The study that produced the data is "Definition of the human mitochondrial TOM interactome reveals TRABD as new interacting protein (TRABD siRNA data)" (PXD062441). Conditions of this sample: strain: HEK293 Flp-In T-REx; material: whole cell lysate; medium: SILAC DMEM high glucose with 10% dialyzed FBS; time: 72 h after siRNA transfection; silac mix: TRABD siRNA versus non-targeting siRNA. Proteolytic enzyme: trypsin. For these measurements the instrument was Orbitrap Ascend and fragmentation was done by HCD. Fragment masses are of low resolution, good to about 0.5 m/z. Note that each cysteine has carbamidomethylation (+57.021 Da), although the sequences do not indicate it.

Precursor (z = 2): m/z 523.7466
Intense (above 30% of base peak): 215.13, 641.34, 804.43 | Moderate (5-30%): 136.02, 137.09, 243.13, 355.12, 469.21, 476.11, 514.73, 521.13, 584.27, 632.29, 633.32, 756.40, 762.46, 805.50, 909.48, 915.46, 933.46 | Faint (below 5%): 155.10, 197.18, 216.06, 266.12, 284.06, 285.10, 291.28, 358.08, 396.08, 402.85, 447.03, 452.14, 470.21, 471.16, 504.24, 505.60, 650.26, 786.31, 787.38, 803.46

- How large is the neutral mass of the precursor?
  1045.479 Da, from (m/z − 1.00728) × 2.

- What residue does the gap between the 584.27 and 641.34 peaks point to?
  The distance between the peaks is 57.07, which fits the residue mass of glycine (G), 57.02.

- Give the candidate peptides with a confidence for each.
  LEYGDNAEK[Label:13C(6)15N(2)] (99%)

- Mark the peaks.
  immonium Y = 136.02, y1+ = 155.10, a2+ = 215.13, b2+ = 243.13, y2-H2O+ = 266.12, y3+ = 355.12, y7++ = 402.85, y4-NH3+ = 452.14, y4+ = 469.21, y4+ M+1 = 470.21, prec-H2O++ = 514.73, y5+ = 584.27, y6+ = 641.34, y7-H2O+ = 786.31, y7-NH3+ = 787.38, y7+ = 804.43, y7+ M+1 = 805.50, y8-H2O+ = 915.46, y8+ = 933.46

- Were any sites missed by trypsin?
  No, none.